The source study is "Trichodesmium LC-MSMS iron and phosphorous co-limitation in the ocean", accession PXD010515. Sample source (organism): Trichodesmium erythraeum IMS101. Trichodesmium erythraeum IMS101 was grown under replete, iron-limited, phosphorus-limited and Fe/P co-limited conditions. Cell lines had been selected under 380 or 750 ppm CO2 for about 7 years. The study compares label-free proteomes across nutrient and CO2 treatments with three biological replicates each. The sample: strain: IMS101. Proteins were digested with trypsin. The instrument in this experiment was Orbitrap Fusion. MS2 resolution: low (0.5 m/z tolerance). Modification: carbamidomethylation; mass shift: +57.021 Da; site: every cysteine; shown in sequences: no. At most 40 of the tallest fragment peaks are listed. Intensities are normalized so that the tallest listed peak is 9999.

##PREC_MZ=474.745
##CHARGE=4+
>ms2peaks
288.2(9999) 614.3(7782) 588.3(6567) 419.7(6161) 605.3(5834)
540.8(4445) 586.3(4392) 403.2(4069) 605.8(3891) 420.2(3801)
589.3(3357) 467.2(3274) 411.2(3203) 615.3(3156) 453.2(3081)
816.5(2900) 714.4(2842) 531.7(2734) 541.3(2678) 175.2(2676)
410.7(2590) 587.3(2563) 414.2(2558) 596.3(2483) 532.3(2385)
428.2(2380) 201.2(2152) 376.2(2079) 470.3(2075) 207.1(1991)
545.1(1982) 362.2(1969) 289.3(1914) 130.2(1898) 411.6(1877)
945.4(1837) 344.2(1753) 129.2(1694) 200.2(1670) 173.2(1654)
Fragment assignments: [(175.2, "y1+ +R"), (288.2, "y2+ +L"), (403.2, "y3+ +D"), (588.3, "y5+ +GK"), (344.2, "y6++ +V"), (816.5, "y7+ +E"), (945.4, "y8+ +E"), (414.2, "b3+ +RQE"), (614.3, "b5+ +AE"), (376.2, "b6++ +H"), (419.7, "b7++ +S"), (540.8, "b9++ +IE"), (605.3, "b10++ +E"), (531.7, "b9-H2O++"), (129.2, "a1+"), (467.2, "b4-H2O+ or b8-H2O++"), (596.3, "b5-H2O+ or b10-H2O++"), (470.3, "prec-H2O++++"), (589.3, "y5+ isotope"), (615.3, "b5+ isotope")]
Sequence: RQEAEHSIEEVGKDLR [confident, 99%]
PTMs: none
Calculated monoisotopic mass: 1894.9497 Da
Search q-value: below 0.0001
Source protein: Ketol-acid reductoisomerase (NADP(+)) (ilvC, Q10WP7)
Residues: 307-322
Protein's organism: Trichodesmium erythraeum